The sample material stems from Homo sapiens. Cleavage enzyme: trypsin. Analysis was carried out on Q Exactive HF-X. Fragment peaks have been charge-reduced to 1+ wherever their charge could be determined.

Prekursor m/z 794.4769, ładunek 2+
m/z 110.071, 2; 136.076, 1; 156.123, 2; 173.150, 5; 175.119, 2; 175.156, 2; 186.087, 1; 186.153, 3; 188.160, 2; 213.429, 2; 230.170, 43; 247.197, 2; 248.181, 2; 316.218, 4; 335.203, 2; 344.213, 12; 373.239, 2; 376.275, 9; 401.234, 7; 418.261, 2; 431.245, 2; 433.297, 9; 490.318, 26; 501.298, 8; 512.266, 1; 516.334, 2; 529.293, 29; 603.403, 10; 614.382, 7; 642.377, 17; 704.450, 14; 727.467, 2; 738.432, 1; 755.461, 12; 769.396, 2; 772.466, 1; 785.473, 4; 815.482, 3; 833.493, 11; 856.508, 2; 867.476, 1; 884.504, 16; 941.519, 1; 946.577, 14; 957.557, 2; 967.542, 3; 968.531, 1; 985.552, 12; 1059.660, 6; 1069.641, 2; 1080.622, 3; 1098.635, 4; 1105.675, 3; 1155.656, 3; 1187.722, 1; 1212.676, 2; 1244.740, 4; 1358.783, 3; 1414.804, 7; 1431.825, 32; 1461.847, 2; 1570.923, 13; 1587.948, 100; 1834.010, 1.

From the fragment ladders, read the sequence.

The uncharged mass of the precursor at m/z 794.4769 (2+) is 1586.939 Da.

y-ion series, C-terminus onward, starting at 19.018 (water plus a proton):
y1 376.275: +357.257 = K(+229.16)
y2 433.297: +57.022 = G
y3 490.318: +57.021 = G
y4 603.403: +113.085 = L/I
y5 704.450: +101.047 = T
y6 833.493: +129.043 = E
y7 946.577: +113.084 = L/I
y8 1059.660: +113.083 = L/I
y9 1187.722: +128.062 = Q
y10 1244.740: +57.018 = G
Spacing between the final y ion and MH+: 343.21 = N with the terminal +229.16

b series (read from the N-terminus; start 1.007, a proton):
b1 344.213: +343.206 = N with the terminal +229.16
b2 401.234: +57.021 = G
b3 529.293: +128.059 = Q
b4 642.377: +113.084 = L/I
b5 755.461: +113.084 = L/I
b6 884.504: +129.043 = E
b7 985.552: +101.048 = T
b8 1098.635: +113.083 = L/I
b9 1155.656: +57.021 = G
b10 1212.676: +57.020 = G
Spacing between the final b ion and MH+ minus water: 357.26 = K(+229.16)

The match is the peptide [TMT6plex]-NGQILETIGGK[TMT6plex]. Its calculated mass is 1586.940 Da. Caveat: nothing in these steps tells L from I.

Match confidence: 99%
Peaks accounted for:
186.09  int GQ
230.17  cleaved tag
316.22  a1
344.21  b1
373.24  a2
376.28  y1
401.23  b2
433.30  y2
490.32  y3
501.30  a3
512.27  b3-NH3
529.29  b3
603.40  y4
614.38  a4
642.38  b4
704.45  y5
727.47  a5
738.43  b5-NH3
755.46  b5
785.47  parent-H2O^2
815.48  y6-H2O
833.49  y6
856.51  a6
867.48  b6-NH3
884.50  b6
946.58  y7
957.56  a7
967.54  b7-H2O
968.53  b7-NH3
985.55  b7
1059.66  y8
1080.62  b8-H2O
1098.64  b8
1155.66  b9
1187.72  y9
1212.68  b10
1244.74  y10
1587.95  parent